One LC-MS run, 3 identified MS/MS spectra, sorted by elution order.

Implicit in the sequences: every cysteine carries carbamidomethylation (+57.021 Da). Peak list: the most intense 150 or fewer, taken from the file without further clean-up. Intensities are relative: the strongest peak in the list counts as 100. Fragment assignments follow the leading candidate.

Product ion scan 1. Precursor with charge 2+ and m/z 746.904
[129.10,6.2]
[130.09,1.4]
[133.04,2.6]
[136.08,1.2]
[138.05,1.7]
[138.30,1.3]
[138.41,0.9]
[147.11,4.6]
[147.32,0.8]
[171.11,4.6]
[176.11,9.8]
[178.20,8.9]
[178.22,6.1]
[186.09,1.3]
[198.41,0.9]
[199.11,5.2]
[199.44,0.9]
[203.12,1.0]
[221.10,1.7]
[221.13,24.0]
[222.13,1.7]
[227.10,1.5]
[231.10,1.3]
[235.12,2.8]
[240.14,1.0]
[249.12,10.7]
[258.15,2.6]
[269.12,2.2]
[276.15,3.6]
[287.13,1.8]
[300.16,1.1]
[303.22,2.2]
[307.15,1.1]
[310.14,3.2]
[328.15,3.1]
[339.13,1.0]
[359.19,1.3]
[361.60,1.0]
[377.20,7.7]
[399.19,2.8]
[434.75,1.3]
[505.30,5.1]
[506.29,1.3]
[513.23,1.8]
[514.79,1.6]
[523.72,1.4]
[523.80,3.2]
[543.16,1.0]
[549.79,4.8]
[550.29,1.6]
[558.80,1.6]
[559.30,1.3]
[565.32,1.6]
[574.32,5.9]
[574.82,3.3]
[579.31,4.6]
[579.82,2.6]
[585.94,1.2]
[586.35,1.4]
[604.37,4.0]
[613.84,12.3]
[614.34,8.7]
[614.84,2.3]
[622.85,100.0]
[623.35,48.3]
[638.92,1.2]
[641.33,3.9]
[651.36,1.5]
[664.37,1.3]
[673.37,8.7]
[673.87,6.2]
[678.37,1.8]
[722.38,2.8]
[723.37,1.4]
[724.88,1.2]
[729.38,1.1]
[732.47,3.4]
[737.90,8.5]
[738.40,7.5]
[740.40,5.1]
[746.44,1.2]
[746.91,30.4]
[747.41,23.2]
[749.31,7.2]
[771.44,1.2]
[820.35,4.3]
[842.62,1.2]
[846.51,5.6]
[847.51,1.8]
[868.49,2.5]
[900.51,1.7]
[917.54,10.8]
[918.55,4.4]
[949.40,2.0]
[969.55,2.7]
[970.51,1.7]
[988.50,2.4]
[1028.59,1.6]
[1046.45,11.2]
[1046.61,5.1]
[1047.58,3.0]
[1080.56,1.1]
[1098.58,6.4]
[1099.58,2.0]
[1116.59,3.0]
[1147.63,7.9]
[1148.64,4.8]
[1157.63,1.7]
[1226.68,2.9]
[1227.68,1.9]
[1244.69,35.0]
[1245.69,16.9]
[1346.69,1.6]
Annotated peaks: 147.11 -> y1; 276.15 -> y2; 377.20 -> y3; 505.30 -> y4; 604.37 -> y5; 732.47 -> y6; 846.51 -> y7; 917.54 -> y8; 523.80 -> y9++; 1147.63 -> y10; 574.32 -> y10++; 1244.69 -> y11; 622.85 -> y11++; 673.37 -> y12++; 249.12 -> b2; 988.50 -> b9; 1116.59 -> b10; 558.80 -> b10++; 1346.69 -> b12; 129.10 -> y1-H2O; 130.09 -> y1-NH3; 258.15 -> y2-H2O; 359.19 -> y3-H2O; 586.35 -> y5-H2O; 900.51 -> y8-NH3; 1028.59 -> y9-H2O; 514.79 -> y9-H2O++; 565.32 -> y10-H2O++; 1226.68 -> y11-H2O; 613.84 -> y11-H2O++; 664.37 -> y12-H2O++; 970.51 -> b9-H2O; 1098.58 -> b10-H2O; 549.79 -> b10-H2O++; 221.13 -> a2; 737.90 -> precursor-H2O++; 746.91 -> precursor++; 171.11 -> internal TP-CO; 199.11 -> internal TP; 231.10 -> internal TE; 310.14 -> internal PTE-H2O; 328.15 -> internal PTE; 399.19 -> internal PTEA; 513.23 -> internal PTEAN; 641.33 -> internal PTEANK; 222.13 -> a2 isotope; 550.29 -> b10-H2O++ isotope; 559.30 -> b10++ isotope; 574.82 -> y10++ isotope; 614.34 -> y11-H2O++ isotope; 623.35 -> y11++ isotope; 673.87 -> y12++ isotope; 738.40 -> precursor-H2O++ isotope; 747.41 -> precursor++ isotope; 847.51 -> y7 isotope; 918.55 -> y8 isotope; 1099.58 -> b10-H2O isotope; 1148.64 -> y10 isotope; 1245.69 -> y11 isotope
Best candidate: FTPTEANKVKTEK - 0.99

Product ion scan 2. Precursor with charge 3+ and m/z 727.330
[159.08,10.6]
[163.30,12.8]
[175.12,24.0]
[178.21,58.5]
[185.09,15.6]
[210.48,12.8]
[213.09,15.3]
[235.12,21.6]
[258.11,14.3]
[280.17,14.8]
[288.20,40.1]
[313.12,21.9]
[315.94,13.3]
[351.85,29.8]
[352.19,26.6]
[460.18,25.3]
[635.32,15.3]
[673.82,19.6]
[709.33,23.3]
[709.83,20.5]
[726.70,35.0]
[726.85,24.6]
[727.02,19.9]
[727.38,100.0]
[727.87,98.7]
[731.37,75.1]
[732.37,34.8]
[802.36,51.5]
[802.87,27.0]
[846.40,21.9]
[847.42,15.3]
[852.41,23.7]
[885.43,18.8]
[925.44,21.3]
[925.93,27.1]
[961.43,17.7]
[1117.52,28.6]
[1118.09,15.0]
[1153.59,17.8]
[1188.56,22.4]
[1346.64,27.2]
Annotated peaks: 175.12 -> y1; 731.37 -> y6; 846.40 -> y7; 961.43 -> y8; 1117.52 -> y10; 1188.56 -> y11; 1346.64 -> y13; 673.82 -> y13++; 709.33 -> y14++; 802.36 -> y16++; 925.44 -> y18++; 313.12 -> b4-H2O; 460.18 -> b5-H2O; 159.08 -> internal GT; 185.09 -> internal DP-CO; 213.09 -> internal DP; 235.12 -> internal PH; 258.11 -> internal DAA; 709.83 -> y14++ isotope; 732.37 -> y6 isotope; 925.93 -> y18++ isotope
Best candidate: GDGTFVDAAASAGVDDPHQHGR - 0.90

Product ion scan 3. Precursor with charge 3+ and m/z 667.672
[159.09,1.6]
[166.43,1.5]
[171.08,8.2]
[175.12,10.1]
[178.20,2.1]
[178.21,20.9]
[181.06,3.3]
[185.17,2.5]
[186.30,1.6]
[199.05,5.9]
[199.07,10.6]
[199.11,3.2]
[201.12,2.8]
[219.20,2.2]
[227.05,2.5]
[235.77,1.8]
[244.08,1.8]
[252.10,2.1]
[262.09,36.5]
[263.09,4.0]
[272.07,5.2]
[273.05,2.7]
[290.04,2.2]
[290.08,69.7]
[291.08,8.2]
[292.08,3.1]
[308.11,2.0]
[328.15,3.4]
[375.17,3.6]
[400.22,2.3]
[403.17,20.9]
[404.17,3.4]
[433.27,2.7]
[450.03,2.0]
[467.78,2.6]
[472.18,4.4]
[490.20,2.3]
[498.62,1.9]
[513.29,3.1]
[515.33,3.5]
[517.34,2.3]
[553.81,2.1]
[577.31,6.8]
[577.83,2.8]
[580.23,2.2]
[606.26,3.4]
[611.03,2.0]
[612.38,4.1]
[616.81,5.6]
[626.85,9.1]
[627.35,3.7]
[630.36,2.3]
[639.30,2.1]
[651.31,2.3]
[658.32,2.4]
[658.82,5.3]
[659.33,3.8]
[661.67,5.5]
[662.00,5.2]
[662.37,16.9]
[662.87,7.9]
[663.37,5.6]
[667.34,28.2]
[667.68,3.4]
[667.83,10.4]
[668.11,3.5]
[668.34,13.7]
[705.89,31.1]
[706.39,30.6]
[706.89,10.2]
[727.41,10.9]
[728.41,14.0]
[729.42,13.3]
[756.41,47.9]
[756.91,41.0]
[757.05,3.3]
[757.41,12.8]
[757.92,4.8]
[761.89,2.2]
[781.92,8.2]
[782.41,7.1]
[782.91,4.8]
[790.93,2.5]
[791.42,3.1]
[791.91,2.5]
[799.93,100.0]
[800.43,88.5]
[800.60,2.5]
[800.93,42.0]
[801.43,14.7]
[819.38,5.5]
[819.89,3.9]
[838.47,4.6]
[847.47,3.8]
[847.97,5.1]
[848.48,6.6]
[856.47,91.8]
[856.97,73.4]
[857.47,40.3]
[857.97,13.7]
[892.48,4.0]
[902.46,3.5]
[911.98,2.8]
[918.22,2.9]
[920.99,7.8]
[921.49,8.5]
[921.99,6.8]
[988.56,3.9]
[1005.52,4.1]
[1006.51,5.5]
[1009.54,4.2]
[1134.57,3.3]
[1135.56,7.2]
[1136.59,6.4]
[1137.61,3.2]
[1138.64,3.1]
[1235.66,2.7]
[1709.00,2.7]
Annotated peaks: 175.12 -> y1; 515.33 -> y4; 612.38 -> y5; 433.27 -> y7++; 513.29 -> y8++; 577.31 -> y9++; 626.85 -> y10++; 662.37 -> y11++; 705.89 -> y12++; 756.41 -> y13++; 799.93 -> y14++; 856.47 -> y15++; 920.99 -> y16++; 290.08 -> b2; 403.17 -> b3; 490.20 -> b4; 1235.66 -> y10-NH3; 790.93 -> y14-H2O++; 791.42 -> y14-NH3++; 847.47 -> y15-H2O++; 911.98 -> y16-H2O++; 272.07 -> b2-H2O; 262.09 -> a2; 375.17 -> a3; 661.67 -> precursor-H2O+++; 201.12 -> internal LS; 263.09 -> a2 isotope; 291.08 -> b2 isotope; 404.17 -> b3 isotope; 627.35 -> y10++ isotope; 662.00 -> precursor-H2O+++ isotope; 662.87 -> y11++ isotope; 663.37 -> y11++ 2nd isotope; 706.39 -> y12++ isotope; 706.89 -> y12++ 2nd isotope; 756.91 -> y13++ isotope; 757.41 -> y13++ 2nd isotope; 757.92 -> y13++ 3rd isotope; 800.43 -> y14++ isotope; 800.93 -> y14++ 2nd isotope; 801.43 -> y14++ 3rd isotope; 847.97 -> y15-H2O++ isotope; 856.97 -> y15++ isotope; 857.47 -> y15++ 2nd isotope; 857.97 -> y15++ 3rd isotope; 921.49 -> y16++ isotope; 921.99 -> y16++ 2nd isotope
Best candidate: CELSTSAVQCPRPQVLR - 0.99

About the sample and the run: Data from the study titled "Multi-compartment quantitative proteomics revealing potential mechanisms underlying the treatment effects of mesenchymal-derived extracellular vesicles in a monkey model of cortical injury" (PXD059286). Species of origin: Macaca mulatta. Aged female rhesus monkeys received a cortical injury to the hand area of primary motor cortex and were given intravenous vehicle (PBS) or mesenchymal stromal cell-derived extracellular vesicles; brain tissue, CSF and plasma proteomes were profiled over time. These runs are depleted plasma collected 14 days after injury, before the second infusion, from six monkeys. Sample conditions: material: depleted plasma; health: cortical injury of primary motor cortex; time: 14 days after injury (before second infusion). Protein digestion was performed with trypsin. MS/MS on Orbitrap Fusion Lumos, fragmentation by HCD.